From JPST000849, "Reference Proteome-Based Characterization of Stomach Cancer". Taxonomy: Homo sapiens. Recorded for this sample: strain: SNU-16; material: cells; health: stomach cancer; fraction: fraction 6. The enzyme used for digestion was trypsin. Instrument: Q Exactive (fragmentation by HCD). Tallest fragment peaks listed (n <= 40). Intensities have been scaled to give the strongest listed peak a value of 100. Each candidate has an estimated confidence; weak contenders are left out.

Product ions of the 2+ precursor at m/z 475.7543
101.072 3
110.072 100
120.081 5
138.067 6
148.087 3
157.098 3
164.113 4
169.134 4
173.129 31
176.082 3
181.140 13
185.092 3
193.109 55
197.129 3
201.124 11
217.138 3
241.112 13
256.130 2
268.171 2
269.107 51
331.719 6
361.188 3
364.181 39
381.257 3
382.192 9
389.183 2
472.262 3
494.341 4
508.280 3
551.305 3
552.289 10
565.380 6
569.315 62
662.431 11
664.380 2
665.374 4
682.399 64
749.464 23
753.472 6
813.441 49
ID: HMLPSGFR(+6) (secure)
Mods: a heavy SILAC label on R8 | Monoisotopic mass: 949.4899 Da | Precursor mass error: +4.3 ppm | From protein: Large ribosomal subunit protein eL32 (RPL32, P62910) | Precursor neutral mass: 949.494 Da
Fragment assignments:
181.14  y(1)
472.26  y(4)
569.32  y(5)
682.40  y(6)
813.44  y(7)
269.11  b(2)
382.19  b(3)
164.11  y(1)-NH3
551.31  y(5)-H2O
552.29  y(5)-NH3
665.37  y(6)-NH3
364.18  b(3)-H2O
241.11  a(2)
157.10  internal-PS-CO
185.09  internal-PS
389.18  internal-PSGF
110.07  Imm-H
120.08  Imm-F